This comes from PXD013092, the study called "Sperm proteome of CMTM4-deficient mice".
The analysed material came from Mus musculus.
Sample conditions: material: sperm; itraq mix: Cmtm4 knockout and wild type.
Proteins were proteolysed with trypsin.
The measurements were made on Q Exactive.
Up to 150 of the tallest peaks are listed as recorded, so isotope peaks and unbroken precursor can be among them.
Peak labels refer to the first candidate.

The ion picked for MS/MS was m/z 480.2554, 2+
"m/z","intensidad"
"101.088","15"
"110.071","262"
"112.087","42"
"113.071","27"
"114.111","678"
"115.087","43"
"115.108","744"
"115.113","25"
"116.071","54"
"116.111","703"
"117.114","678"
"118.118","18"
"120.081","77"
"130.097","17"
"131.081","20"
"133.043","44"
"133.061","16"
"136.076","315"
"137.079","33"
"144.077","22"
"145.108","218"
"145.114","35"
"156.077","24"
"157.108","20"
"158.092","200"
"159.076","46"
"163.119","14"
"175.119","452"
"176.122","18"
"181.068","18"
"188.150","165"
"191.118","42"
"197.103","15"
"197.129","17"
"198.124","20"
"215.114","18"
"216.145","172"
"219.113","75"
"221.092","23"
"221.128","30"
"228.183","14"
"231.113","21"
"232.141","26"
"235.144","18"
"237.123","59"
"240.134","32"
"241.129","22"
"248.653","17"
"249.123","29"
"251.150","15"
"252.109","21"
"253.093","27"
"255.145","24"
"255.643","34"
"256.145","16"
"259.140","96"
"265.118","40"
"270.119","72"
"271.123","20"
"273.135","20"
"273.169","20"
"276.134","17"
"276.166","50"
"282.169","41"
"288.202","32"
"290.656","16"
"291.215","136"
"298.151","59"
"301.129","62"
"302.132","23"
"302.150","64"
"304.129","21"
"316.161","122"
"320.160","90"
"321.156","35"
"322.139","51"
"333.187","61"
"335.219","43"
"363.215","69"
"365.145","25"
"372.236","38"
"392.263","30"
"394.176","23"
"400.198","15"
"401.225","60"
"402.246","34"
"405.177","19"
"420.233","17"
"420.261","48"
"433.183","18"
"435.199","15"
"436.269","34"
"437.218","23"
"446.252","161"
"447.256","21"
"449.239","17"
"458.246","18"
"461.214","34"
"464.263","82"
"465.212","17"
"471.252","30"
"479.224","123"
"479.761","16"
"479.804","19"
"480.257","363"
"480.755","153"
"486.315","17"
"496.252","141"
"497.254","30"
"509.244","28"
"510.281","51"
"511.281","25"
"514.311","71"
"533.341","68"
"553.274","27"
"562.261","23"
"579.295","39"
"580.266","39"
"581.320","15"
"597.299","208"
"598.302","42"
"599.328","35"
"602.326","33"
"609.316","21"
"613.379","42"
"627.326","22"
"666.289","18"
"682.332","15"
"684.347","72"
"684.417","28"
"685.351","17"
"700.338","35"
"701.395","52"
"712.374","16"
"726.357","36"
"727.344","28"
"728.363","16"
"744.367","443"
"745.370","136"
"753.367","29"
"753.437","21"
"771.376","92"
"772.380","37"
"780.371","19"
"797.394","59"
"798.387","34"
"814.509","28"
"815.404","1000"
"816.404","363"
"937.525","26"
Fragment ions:
mz,ion
112.087,imm(R-NH3)
114.111,tag reporter
115.108,tag reporter
115.113,tag reporter
116.111,tag reporter
117.114,tag reporter
118.118,tag reporter 13C
120.081,imm(F)
131.081,internal GT-CO
136.076,imm(Y)
137.079,imm(Y) 13C
145.108,cleaved tag
157.108,y1-H2O
158.092,y1-NH3
159.076,internal GT
175.119,y1
176.122,y1 13C
188.150,a1
216.145,b1
221.092,internal YG
221.128,internal FT-CO
231.113,internal FT-H2O
237.123,internal TY-CO
249.123,internal FT
259.140,y2-NH3
265.118,internal TY
276.166,y2
304.129,internal TYG-H2O
316.161,y3-NH3
322.139,internal TYG
333.187,y3
335.219,a2
363.215,b2
436.269,a3
446.252,b3-H2O
447.256,b3-H2O 13C
464.263,b3
471.252,p-H2O^2
480.257,p^2
480.755,p^2 13C
496.252,y4
497.254,y4 13C
597.299,y5
598.302,y5 13C
599.328,a4
609.316,b4-H2O
627.326,b4
684.347,b5
685.351,b5 13C
726.357,y6-H2O
727.344,y6-NH3
744.367,y6
745.370,y6 13C
Call: (itraq4)-AFTYGTR
Match confidence: 0.99
Modified residues: an iTRAQ 4-plex tag on the N-terminus
Elemental formula: C41[13C]3H66N11[15N]O12
Backbone bonds with an ion: 6 of 6
Species: Mus musculus
Residues the ladder does not order: none